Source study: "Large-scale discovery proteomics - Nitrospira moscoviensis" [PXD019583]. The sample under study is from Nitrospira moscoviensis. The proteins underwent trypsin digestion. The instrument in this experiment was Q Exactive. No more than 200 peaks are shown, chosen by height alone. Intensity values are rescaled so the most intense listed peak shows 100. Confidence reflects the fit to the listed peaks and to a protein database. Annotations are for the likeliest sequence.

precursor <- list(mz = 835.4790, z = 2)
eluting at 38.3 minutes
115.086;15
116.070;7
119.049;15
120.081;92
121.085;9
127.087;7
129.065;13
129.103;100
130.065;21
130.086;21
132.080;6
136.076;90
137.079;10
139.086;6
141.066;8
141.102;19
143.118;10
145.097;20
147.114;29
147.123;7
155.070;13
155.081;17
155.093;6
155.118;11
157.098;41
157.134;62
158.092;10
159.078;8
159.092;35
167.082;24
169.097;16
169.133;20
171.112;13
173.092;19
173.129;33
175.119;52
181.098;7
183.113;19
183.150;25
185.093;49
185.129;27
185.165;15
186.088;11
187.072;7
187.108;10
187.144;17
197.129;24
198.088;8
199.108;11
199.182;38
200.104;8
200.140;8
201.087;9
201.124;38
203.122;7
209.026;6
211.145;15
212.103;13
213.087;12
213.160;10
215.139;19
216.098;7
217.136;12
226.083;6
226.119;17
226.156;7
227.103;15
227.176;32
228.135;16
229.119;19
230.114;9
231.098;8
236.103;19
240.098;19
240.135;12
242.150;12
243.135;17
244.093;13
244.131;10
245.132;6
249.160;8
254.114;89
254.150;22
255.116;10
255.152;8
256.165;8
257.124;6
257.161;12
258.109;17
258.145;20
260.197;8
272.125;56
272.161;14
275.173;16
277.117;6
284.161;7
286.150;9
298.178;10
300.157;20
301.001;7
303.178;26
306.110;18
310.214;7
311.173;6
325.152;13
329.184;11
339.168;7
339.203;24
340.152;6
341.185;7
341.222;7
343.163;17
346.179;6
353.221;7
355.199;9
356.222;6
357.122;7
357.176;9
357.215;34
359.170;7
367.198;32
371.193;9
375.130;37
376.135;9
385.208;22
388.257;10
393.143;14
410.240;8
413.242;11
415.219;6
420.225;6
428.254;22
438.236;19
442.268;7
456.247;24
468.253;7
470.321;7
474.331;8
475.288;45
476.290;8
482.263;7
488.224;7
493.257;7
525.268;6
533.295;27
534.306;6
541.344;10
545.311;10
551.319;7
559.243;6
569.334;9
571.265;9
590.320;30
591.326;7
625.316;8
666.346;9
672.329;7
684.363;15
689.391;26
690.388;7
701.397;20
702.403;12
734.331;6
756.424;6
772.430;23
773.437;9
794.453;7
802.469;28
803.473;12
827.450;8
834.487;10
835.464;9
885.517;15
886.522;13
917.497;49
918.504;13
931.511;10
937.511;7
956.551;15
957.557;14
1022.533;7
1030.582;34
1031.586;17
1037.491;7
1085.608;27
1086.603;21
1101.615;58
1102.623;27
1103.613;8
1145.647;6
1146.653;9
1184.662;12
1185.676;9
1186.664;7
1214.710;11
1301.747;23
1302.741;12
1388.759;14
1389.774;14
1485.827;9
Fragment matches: y1-18 129.103, y1-17 130.086, y1 147.114, a2 157.134, b2 185.129, internal PSS-18 254.114, internal SIA-18 254.150, internal PSS-18 M+1 255.116, internal SIA-18 M+1 255.152, y2-18 257.161, y2-17 258.145, internal PSS 272.125, internal SIA 272.161, y2 275.173, internal IPS 298.178, internal ALD 300.157, internal SLQ-18 311.173, internal SLQ 329.184, internal IPSS 385.208, y3 388.257, internal IALD 413.242, internal IVDS 415.219, a5 428.254, b5-18 438.236, b5 456.247, y4 475.288, y4 M+1 476.290, y10^2 551.319, b6 569.334, y5 590.320, y5 M+1 591.326, y6 689.391, y6 M+1 690.388, y7 802.469, y7 M+1 803.473, y8 917.497, y8 M+1 918.504, y9 1030.582, y9 M+1 1031.586, y10 1101.615, y10 M+1 1102.623, y11 1214.710, y12 1301.747, y12 M+1 1302.741, y13 1388.759, y13 M+1 1389.774, y14 1485.827
Match: AIPSSIALDIVDSLQK - 0.99
Formula: C74H128N18O25
Calculated monoisotopic mass: 1668.9298 Da
Explained intensity: 34%
Bonds covered: 14 of 15
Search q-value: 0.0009
Precursor neutral mass: 1668.943 Da
Termini: one end was not made by the enzyme